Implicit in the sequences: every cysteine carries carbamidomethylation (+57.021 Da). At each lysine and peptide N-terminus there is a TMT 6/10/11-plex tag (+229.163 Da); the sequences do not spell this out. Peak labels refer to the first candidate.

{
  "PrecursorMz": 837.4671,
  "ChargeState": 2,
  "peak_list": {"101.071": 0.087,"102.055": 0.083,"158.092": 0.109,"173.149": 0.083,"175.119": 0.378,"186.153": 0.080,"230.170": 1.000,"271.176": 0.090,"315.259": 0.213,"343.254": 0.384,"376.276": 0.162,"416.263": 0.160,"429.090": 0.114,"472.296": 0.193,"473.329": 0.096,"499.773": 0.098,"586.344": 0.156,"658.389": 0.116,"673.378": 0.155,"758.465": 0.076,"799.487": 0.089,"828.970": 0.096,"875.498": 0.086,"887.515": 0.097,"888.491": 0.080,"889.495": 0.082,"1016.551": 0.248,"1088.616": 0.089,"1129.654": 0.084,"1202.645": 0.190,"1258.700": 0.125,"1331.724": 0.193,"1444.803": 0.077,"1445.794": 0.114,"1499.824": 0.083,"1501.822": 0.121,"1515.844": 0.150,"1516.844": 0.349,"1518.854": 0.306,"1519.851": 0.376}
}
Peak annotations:
  175.12 y1 +R
  416.26 y3 +QL
  658.39 y5 +LE
  888.49 y7 +TE
  1088.62 y9 +SL
  1202.65 y10 +N
  343.25 b1 +L
  472.30 b2 +E
  586.34 b3 +N
  673.38 b4 +S
  887.52 b6 +LT
  1016.55 b7 +E
  1129.65 b8 +L
  1258.70 b9 +E
  1499.82 b11 +QL
  158.09 y1-NH3
  271.18 y2-NH3
  315.26 a1
  828.97 p-NH3++
  101.07 immonium Q
  102.06 immonium E
  230.17 tag ion
  889.50 y7 iso1
Interpretation: LENSLTELEQLR
Match confidence: secure
PTMs: only the fixed ones
Calculated mass: 1672.9199 Da
Explained intensity: 63%
Cleavages seen: 10 of 11
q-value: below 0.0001
Species: Rattus norvegicus
Measured neutral mass: 1672.920 Da
Residues whose order the peaks leave open: Q10-L11

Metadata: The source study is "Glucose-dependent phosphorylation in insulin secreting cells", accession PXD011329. The sample analysed here came from Rattus norvegicus. Proteolysis: trypsin. The data come from LTQ Orbitrap Elite.